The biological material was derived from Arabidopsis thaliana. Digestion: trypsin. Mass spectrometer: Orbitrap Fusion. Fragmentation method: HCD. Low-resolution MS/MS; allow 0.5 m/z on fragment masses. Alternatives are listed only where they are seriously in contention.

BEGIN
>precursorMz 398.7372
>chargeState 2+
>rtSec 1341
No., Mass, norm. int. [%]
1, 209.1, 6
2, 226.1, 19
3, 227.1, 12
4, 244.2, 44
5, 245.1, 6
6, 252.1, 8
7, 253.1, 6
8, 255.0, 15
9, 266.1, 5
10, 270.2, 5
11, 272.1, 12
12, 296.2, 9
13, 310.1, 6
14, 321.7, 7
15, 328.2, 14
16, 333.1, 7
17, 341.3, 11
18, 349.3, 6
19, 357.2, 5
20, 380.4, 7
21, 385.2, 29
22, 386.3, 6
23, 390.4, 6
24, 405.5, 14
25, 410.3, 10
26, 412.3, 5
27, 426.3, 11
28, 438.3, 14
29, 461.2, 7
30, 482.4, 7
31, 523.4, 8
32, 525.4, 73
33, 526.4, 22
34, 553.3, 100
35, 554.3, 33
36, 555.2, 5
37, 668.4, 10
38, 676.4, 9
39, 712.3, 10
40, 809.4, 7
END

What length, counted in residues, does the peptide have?
The peptide has 7 residues.

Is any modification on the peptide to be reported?
Modifications to report: none.

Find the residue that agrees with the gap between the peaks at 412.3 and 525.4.
Observed 113.1, residue mass 113.1, matched to leucine or isoleucine (L/I).

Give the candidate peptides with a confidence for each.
{"DRLPAPK": "firm, 99%"}

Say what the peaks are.
y2-H2O	226.1
y2 or a2	244.2
b2-NH3	255.0
b2	272.1
y6²⁺	341.3
a3	357.2
b3	385.2
b3+i	386.3
y4	412.3
b4	482.4
y5	525.4
y5+i	526.4
b5	553.3
b5+i	554.3

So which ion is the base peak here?
mz=553.3; ion=b5; description=the first 5 residues (DRLPA), charge 1+

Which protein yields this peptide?
26S proteasome non-ATPase regulatory subunit 1 homolog A (RPN2A, O48844), residues 273 to 279; it is shared, with other genes numbering 5.

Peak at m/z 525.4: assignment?
m/z: 525.4 | Ion: y5 | Description: the last 5 residues (LPAPK), charge 1+

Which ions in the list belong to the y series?
y4, y5 and y6.